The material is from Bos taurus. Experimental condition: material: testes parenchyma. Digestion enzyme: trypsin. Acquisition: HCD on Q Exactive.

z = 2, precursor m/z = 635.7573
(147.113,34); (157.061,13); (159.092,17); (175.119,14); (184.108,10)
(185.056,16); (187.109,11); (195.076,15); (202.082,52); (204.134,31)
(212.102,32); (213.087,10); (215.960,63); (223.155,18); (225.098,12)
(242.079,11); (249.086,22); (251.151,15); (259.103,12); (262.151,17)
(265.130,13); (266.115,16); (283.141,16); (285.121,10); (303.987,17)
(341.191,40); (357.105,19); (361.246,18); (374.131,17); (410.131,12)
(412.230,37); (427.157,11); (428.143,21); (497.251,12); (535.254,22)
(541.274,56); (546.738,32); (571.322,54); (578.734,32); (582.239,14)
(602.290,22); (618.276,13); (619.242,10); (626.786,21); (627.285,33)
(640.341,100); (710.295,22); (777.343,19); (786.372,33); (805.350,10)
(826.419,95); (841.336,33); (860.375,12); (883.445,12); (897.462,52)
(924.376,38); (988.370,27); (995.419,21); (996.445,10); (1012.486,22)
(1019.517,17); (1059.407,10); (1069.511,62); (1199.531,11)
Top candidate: NPAM[Oxidation]MQEM[Oxidation]MR
How sure: about even, 50%
Could also be: NPAM[Oxidation]MQEMM[Oxidation]R (about even, 45%)
Same sequence; the site is what is uncertain.
Observed mass: 1269.500 Da
Explained peaks for the first candidate: 175.12: y(1), 582.24: y(4), 710.30: y(5), 841.34: y(6), 988.37: y(7), 1059.41: y(8), 578.73: y(9)^2, 212.10: b(2), 283.14: b(3), 924.38: y(7)-CH4SO, 546.74: y(9)-CH4SO^2, 195.08: b(2)-NH3, 265.13: b(3)-H2O, 266.12: b(3)-NH3, 184.11: a(2)